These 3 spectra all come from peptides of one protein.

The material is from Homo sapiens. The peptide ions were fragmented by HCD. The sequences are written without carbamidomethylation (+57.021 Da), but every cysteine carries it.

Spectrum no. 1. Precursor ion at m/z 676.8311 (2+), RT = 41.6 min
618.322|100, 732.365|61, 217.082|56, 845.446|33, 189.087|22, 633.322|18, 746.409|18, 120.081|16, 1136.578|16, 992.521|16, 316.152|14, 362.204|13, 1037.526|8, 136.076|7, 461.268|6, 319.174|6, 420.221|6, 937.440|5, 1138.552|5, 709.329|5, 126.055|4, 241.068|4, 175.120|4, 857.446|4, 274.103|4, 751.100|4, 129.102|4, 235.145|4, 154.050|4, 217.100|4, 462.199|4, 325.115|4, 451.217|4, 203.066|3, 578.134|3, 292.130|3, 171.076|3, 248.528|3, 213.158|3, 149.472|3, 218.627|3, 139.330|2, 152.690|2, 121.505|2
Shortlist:
1. SEGSFLNPTTGSR 90%
Matched peaks: 175.120 y1+ | 319.174 y3+ | 420.221 y4+ | 618.322 y6+ | 732.365 y7+ | 845.446 y8+ | 992.521 y9+ | 1136.578 y11+ | 217.082 b2+ | 274.103 b3+ | 189.087 a2+ | 292.130 GSF internal | 120.081 immonium F

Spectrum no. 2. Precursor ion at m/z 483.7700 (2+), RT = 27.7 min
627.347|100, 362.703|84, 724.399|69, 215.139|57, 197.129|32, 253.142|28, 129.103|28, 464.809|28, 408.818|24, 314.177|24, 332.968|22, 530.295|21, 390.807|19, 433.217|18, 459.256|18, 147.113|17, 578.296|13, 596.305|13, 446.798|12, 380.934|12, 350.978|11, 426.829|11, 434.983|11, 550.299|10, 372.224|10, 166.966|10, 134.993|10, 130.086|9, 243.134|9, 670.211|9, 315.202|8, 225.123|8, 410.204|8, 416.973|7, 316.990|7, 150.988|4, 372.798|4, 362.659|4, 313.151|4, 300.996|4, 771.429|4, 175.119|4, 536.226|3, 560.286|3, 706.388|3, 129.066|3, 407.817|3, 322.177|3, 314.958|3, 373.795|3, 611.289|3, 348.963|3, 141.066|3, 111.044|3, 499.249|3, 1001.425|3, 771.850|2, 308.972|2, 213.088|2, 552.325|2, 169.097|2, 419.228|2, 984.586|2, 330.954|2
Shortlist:
1. ELPPASGPAK 90%
Matched peaks: 147.113 y1+ | 315.202 y3+ | 372.224 y4+ | 459.256 y5+ | 530.295 y6+ | 627.347 y7+ | 314.177 y7++ | 724.399 y8+ | 362.703 y8++ | 243.134 b2+ | 129.103 y1-H2O+ | 130.086 y1-NH3+ | 706.388 y8-H2O+ | 225.123 b2-H2O+ | 322.177 b3-H2O+ | 419.228 b4-H2O+ | 215.139 a2+ | 169.097 PA internal | 313.151 PASG internal | 410.204 PPASG internal

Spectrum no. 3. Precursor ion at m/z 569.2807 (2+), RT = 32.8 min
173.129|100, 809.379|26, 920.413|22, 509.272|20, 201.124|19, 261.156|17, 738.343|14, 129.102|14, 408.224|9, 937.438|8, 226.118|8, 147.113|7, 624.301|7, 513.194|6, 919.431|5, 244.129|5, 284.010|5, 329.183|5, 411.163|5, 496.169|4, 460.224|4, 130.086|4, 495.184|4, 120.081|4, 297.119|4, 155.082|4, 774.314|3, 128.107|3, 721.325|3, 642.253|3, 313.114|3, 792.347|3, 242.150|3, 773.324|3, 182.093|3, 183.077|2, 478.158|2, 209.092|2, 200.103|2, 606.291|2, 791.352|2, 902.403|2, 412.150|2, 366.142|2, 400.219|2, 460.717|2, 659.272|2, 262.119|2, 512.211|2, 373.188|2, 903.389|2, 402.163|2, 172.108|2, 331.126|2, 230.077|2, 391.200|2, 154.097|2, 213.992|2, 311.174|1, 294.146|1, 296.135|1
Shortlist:
1. SLQANDTFNK 99%
Matched peaks: 147.113 y1+ | 261.156 y2+ | 408.224 y3+ | 509.272 y4+ | 624.301 y5+ | 738.343 y6+ | 809.379 y7+ | 937.438 y8+ | 201.124 b2+ | 329.183 b3+ | 400.219 b4+ | 129.102 y1-H2O+ | 130.086 y1-NH3+ | 244.129 y2-NH3+ | 391.200 y3-NH3+ | 606.291 y5-H2O+ | 792.347 y7-NH3+ | 919.431 y8-H2O+ | 920.413 y8-NH3+ | 311.174 b3-H2O+ | 173.129 a2+ | 172.108 QA-CO internal | 200.103 QA internal | 230.077 ND internal | 242.150 LQ internal | 262.119 FN internal | 313.114 NDT-H2O internal | 331.126 NDT internal | 402.163 ANDT internal | 120.081 immonium F

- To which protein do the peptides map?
  Rho guanine nucleotide exchange factor 3 (ARHGEF3, Q9NR81).

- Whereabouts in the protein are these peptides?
  ELPPASGPAK (20-29), SLQANDTFNK (428-437), SEGSFLNPTTGSR (463-475).

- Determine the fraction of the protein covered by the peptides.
  Residues covered: 33; residues in the protein: 526; coverage: 6%.